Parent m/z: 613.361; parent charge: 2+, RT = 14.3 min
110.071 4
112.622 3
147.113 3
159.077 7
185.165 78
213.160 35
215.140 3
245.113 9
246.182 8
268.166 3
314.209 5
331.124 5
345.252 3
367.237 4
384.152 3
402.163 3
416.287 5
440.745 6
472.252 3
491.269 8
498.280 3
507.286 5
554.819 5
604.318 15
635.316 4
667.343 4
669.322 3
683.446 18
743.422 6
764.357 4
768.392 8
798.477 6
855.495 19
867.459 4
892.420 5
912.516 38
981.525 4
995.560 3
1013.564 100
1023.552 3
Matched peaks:
- 147.113: y1+ +K
- 246.182: y2+ +V
- 345.252: y3+ +V
- 416.287: y4+ +A
- 683.446: y7+ +APV
- 798.477: y8+ +D
- 855.495: y9+ +G
- 912.516: y10+ +G
- 1013.564: y11+ +T
- 507.286: y11++
- 213.160: b2+ +VI
- 314.209: b3+ +T
- 995.560: y11-H2O+
- 498.280: y11-H2O++
- 554.819: y12-H2O++
- 185.165: a2+
- 159.077: TG internal
- 215.140: IT internal
- 268.166: APV internal
- 331.124: TGGD internal
- 367.237: PVAV internal
Peptide: VITGGDAPVAVVK
Match confidence: very high, 99%
Next best: none
Matched intensity: 78%
Cleavages seen: 9 of 12
From protein: 2,3-bisphosphoglycerate-independent phosphoglycerate mutase (gpmI, A0A1M6C4R3)
Location: 239-251
Observed mass: 1224.707 Da
Peptide ends: one end was not made by the enzyme

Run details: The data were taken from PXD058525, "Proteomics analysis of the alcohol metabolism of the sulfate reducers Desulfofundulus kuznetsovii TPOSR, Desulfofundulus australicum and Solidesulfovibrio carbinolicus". Conditions of this sample: organism: Desulfofundulus kuznetsovii; strain: TPOSR; material: cells; genotype: wild type; treatment: electron donor: lactate (control); dose: 20 mM; time: mid-exponential phase; setting: 55 °C. Proteins were subjected to digestion with trypsin. Run on Orbitrap Exploris 480, fragmented with HCD.